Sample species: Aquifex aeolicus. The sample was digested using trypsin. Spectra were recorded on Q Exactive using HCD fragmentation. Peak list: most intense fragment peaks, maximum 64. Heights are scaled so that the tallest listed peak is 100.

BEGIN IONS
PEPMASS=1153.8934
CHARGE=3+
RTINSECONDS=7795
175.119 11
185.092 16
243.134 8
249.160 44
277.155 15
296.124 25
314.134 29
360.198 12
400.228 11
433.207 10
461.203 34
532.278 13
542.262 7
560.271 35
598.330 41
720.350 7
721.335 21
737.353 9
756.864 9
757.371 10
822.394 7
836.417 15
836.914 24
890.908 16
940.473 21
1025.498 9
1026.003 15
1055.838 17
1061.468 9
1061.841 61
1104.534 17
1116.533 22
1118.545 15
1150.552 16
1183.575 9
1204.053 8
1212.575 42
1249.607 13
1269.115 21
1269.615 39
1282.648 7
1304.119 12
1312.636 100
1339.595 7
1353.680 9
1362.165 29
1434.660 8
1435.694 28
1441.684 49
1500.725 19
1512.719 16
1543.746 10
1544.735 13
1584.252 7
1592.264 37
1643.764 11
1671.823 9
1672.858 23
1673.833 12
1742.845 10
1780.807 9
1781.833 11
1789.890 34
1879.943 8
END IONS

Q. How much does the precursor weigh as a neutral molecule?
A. The value is 3458.658 Da, the product of (m/z − 1.00728) and 3.

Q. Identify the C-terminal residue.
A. R, that is, arginine.

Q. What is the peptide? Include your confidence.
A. IYPSEFVSLDTGTGLVHMAPGHGQEDYVVGQR [99%]

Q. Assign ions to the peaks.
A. 175.119 y_1+, 185.092 int PS, 249.160 a_2+, 277.155 b_2+, 296.124 int PSE-H2O, 314.134 int PSE, 360.198 y_3+, 461.203 int PSEF, 560.271 int PSEFV, 721.335 y_13++, 737.353 b_6+, 756.864 y_14++, 757.371 y_14++ isotope, 822.394 y_15++, 836.417 b_7+, 890.908 y_16++, 1025.498 y_19++, 1026.003 y_19++ isotope, 1061.841 y_30+++, 1104.534 y_21++, 1150.552 y_10+, 1204.053 y_23-NH3++, 1212.575 y_23++, 1269.115 y_24++, 1269.615 y_11-H2O+, 1304.119 b_25-NH3++, 1312.636 b_25++, 1362.165 y_26++, 1435.694 y_27++, 1441.684 y_13+, 1512.719 y_14+, 1543.746 y_29++, 1592.264 y_30++, 1643.764 y_15+, 1780.807 y_16+